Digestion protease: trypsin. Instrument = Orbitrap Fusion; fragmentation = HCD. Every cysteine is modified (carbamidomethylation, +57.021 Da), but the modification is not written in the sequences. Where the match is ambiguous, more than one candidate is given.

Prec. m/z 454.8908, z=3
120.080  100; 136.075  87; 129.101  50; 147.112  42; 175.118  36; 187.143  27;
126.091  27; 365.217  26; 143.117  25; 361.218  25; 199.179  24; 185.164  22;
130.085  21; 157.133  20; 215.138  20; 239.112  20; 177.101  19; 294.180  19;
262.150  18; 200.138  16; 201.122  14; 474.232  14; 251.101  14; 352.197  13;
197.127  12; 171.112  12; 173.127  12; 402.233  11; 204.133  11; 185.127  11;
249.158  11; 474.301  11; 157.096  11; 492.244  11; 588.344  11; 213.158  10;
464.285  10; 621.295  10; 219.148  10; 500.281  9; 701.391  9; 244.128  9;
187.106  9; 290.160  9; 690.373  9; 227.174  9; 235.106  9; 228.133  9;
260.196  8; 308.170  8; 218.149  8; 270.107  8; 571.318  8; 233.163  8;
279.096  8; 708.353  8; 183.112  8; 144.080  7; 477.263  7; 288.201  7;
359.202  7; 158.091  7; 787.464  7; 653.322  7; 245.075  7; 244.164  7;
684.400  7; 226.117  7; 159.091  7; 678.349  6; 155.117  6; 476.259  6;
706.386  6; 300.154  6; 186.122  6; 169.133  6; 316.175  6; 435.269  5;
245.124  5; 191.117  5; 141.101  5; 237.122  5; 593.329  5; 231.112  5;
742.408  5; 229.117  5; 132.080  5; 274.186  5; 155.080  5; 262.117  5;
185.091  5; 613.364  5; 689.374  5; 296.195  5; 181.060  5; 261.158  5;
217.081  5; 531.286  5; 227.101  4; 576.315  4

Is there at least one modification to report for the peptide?
No reportable modification.

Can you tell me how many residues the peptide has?
It has 11 residues.

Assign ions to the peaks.
120.080,immonium F
129.101,y1-H2O
130.085,y1-NH3
136.075,immonium Y
147.112,y1
183.112,y3²⁺
226.117,b2-H2O
227.101,b2-NH3
244.128,b2
294.180,y2
300.154,internal EVA
365.217,y3
464.285,y4
474.232,b4-H2O
492.244,b4
593.329,y5
708.353,y6

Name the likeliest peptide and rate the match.
KDFTYDEVAFK
Match confidence: 99%

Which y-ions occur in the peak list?
y1, y2, y3, y4, y5 and y6.